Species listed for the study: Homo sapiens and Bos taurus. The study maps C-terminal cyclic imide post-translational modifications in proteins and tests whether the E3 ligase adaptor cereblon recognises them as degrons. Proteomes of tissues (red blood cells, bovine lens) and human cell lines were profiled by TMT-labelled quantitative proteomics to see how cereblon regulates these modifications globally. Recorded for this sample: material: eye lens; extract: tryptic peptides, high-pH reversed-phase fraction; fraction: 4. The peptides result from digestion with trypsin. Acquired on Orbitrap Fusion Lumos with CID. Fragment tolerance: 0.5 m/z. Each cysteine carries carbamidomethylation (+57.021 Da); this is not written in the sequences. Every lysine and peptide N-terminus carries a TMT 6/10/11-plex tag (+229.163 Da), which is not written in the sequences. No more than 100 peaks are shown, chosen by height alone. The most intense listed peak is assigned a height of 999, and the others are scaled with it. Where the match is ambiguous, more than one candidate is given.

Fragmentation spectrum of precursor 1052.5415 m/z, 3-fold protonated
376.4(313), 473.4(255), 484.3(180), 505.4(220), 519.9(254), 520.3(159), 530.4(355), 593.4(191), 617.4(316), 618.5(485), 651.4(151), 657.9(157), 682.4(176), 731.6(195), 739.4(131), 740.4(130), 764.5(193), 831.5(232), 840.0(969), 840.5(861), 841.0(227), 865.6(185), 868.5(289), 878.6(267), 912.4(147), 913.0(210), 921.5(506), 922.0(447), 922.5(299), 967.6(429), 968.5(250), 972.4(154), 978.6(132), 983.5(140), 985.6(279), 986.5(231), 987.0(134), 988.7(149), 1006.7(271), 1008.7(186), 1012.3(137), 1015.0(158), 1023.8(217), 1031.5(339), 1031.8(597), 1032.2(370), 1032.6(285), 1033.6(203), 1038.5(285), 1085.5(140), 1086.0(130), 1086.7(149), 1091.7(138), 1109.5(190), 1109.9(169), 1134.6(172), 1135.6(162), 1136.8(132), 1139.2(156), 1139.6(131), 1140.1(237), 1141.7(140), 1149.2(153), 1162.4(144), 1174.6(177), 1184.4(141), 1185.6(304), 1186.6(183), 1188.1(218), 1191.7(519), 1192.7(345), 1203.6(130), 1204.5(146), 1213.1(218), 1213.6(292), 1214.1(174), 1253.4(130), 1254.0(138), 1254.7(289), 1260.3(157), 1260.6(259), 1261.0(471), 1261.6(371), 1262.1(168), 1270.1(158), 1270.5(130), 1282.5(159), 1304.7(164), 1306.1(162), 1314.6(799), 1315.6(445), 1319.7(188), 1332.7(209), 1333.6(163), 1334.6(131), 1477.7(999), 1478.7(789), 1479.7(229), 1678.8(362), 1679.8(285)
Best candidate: no peptide assigned
Measured neutral mass: 3154.603 Da